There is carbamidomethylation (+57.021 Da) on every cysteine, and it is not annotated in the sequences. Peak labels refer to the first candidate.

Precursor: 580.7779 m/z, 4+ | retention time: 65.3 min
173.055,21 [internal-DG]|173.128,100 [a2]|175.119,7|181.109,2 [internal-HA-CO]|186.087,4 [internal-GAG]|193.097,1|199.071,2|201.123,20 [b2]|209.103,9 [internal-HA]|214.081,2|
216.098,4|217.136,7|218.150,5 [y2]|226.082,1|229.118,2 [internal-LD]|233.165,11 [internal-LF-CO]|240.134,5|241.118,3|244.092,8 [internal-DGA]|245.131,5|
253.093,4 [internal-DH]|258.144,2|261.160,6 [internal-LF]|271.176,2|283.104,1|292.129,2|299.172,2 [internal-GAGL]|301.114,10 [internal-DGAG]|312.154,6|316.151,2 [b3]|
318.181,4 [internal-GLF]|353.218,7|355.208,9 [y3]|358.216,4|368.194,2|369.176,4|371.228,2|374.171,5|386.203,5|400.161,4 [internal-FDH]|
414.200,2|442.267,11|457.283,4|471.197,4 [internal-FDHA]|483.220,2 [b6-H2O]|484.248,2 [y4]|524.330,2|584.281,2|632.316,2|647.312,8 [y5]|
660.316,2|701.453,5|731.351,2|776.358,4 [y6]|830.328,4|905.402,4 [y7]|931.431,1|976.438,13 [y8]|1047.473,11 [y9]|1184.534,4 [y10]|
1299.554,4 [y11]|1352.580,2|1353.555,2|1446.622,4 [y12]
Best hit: SLDGAGLFLFDHAAEEYEHAK (very strong, 99%)
Modified residues: none
Explained intensity: 70%
Cleavages seen: 13 of 20
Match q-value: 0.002
From protein: Bacterial non-heme ferritin (ftnA, P52093)
Taxon: Helicobacter pylori
Residues the ladder does not order: S1-L2, G4-L9, A20-K21

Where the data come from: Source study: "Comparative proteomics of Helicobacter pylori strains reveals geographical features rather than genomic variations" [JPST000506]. Experimental condition: organism: Helicobacter pylori. Digestion of the proteins employed trypsin.